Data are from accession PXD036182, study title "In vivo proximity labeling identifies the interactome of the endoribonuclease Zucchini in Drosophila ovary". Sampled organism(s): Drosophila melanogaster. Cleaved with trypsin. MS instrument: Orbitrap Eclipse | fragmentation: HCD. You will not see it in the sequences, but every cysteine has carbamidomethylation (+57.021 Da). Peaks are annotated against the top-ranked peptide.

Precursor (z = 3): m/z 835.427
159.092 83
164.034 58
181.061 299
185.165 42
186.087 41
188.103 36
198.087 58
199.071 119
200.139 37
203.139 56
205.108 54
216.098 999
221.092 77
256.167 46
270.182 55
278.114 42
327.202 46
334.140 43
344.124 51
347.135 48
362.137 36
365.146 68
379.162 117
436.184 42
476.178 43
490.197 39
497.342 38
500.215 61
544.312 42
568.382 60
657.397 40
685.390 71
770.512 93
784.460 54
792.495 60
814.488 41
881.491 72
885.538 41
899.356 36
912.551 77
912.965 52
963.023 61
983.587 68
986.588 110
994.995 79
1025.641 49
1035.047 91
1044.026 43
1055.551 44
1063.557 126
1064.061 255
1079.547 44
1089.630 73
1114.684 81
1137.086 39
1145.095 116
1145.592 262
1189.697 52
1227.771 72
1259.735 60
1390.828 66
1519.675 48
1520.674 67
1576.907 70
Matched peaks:
203.139 y2
770.512 y8
885.538 y9
986.588 y10
1114.684 y11
1227.771 y12
1390.828 y13
881.491 y17 2+
963.023 y18 2+
1035.047 y20 2+
1063.557 y21 2+
1145.095 y22 2+
216.098 b2
379.162 b3
436.184 b4
198.087 b2-H2O
199.071 b2-NH3
362.137 b3-NH3
476.178 b5-NH3
188.103 a2
186.087 internal NA
200.139 internal AK
221.092 internal YG
256.167 internal GVV
270.182 internal LGV
278.114 internal YGG
327.202 internal GVVA
365.146 internal YGGS
1064.061 y21 2+ M+1
1145.592 y22 2+ M+1
Candidate peptides:
  SQYGGSYGENAYLKTDAKLGVVAI	99%
Chemical formula: C112H174N28O37 | Backbone bonds with an ion: 12 of 23 | Precursor neutral mass: 2503.259 Da | Order not fixed by the main ion series: S1-Q2, G5-S6, G8-A11, A17-V22, A23-I24